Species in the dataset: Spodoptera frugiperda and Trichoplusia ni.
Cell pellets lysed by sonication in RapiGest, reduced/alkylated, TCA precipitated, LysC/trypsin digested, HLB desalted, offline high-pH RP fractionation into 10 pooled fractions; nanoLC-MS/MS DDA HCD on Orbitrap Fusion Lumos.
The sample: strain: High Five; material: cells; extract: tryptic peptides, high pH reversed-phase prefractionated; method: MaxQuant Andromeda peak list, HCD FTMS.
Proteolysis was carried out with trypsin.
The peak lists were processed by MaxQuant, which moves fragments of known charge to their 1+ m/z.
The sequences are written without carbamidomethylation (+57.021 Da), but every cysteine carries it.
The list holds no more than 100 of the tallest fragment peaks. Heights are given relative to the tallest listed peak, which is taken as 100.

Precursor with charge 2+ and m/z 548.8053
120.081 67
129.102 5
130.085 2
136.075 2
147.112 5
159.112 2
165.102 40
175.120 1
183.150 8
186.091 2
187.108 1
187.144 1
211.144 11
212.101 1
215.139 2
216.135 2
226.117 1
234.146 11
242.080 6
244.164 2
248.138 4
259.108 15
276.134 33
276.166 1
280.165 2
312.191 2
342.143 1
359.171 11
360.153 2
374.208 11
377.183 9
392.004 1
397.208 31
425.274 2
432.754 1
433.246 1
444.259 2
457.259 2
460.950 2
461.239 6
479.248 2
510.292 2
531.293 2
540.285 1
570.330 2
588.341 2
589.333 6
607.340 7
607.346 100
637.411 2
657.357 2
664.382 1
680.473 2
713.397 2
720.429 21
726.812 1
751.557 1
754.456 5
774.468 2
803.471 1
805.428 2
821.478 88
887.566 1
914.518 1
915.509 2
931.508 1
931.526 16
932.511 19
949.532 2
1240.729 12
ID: FQTLPIYSK [99%]
Formula: C53H81N11O14
Calculated monoisotopic mass: 1095.5964 Da
Precursor mass error: -0.4 ppm
Share of listed intensity explained: 80%
Backbone bonds with an ion: 8 of 8
Observed mass: 1095.596 Da
What each peak is:
mz,ion
120.08,imm F
129.10,y1-H2O
130.09,y1-NH3
136.08,imm Y
147.11,y1
183.15,LP-CO internal
187.14,TL-CO internal
211.14,LP internal
215.14,TL internal
216.14,y2-H2O
234.15,y2
248.14,a2
259.11,b2-NH3
276.13,b2
312.19,TLP internal
359.17,b3-H2O
360.15,b3-NH3
374.21,PIY internal
377.18,b3
397.21,y3
425.27,TLPI internal
461.24,PIYS internal
510.29,y4
589.33,y5-H2O
607.35,y5
720.43,y6
803.47,y7-H2O
821.48,y7
931.53,y8-H2O
932.51,y8-NH3
949.53,y8